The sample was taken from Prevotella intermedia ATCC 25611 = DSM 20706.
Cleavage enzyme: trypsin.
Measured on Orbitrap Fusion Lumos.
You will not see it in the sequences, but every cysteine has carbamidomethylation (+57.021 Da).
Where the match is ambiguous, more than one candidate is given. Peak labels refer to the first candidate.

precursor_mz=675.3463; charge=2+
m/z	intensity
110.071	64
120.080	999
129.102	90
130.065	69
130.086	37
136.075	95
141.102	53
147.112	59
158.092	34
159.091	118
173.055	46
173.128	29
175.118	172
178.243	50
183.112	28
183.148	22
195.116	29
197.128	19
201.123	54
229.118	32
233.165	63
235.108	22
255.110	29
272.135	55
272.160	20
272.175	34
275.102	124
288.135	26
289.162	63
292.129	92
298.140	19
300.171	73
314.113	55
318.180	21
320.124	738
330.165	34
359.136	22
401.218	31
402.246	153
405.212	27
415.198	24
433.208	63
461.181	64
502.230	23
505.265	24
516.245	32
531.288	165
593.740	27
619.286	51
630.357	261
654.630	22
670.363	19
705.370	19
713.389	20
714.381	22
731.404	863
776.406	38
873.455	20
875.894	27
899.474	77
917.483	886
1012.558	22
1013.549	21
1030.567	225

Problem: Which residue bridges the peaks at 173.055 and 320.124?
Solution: Taking the difference yields 147.069, in agreement with phenylalanine (F), residue mass 147.068.

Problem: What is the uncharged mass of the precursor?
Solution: Mass (neutral) 1348.678 Da, computed as (m/z − 1.00728) × 2.

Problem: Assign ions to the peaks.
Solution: 175.118: y1+ +R, 289.162: y2+ +N, 402.246: y3+ +I, 531.288: y4+ +E, 630.357: y5+ +V, 731.404: y6+ +T, 917.483: y7+ +W, 1030.567: y8+ +L, 173.055: b2+ +DG, 320.124: b3+ +F, 433.208: b4+ +L, 619.286: b5+ +W, 158.092: y1-NH3+, 272.135: y2-NH3+, 713.389: y6-H2O+, 714.381: y6-NH3+, 899.474: y7-H2O+, 1012.558: y8-H2O+, 1013.549: y8-NH3+, 415.198: b4-H2O+, 292.129: a3+, 405.212: a4+, 173.128: int TV-CO, 183.112: int TV-H2O, 201.123: int TV, 229.118: int VE, 272.175: int LW-CO, 288.135: int WT, 300.171: int LW, 318.180: int GFL, 330.165: int TVE, 401.218: int LWT, 516.245: int WTVE, 120.080: immonium F, 159.091: immonium W

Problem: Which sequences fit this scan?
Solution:
* DGFLWTVEINR (almost certain)

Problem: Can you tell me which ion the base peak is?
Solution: m/z 120.080 corresponds to immonium F, i.e. the immonium ion of phenylalanine.

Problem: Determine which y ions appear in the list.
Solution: y1, y2, y3, y4, y5, y6, y7 and y8.